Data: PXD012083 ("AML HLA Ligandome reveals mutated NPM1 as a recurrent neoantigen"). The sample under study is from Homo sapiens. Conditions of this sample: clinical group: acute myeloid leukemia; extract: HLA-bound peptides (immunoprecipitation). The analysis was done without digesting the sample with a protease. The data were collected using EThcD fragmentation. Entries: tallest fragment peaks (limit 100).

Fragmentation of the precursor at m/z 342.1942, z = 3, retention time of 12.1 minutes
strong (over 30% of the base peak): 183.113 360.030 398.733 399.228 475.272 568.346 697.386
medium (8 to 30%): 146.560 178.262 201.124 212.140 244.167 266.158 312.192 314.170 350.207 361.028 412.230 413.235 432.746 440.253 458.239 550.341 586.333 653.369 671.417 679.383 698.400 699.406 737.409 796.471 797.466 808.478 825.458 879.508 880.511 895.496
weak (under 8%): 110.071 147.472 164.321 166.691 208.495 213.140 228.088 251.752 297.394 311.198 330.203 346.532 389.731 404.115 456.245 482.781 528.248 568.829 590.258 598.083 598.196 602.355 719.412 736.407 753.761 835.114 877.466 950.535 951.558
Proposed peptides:
* EVPPKETPK	confident, 99%
PTMs: none
Molecular formula: C46H77N11O15
Precursor error: +0.7 ppm
Cleavages seen: 8 of 8
Observed mass: 1023.561 Da
Residues whose order the peaks leave open: none
Peak assignments: 201.124 is a2+ | 244.167 is y2+ | 266.158 is y7+++ | 330.203 is z3+H+ | 350.207 is y6++ | 389.731 is y7-H2O++ | 398.733 is y7++ | 440.253 is c4+ | 456.245 is y4-H2O+ | 458.239 is z4+ | 568.346 is c5+ | 586.333 is z5+ | 602.355 is y5+ | 697.386 is c6+ | 699.406 is y6+ | 879.508 is z8+ | 880.511 is z8+H+ | 895.496 is c8+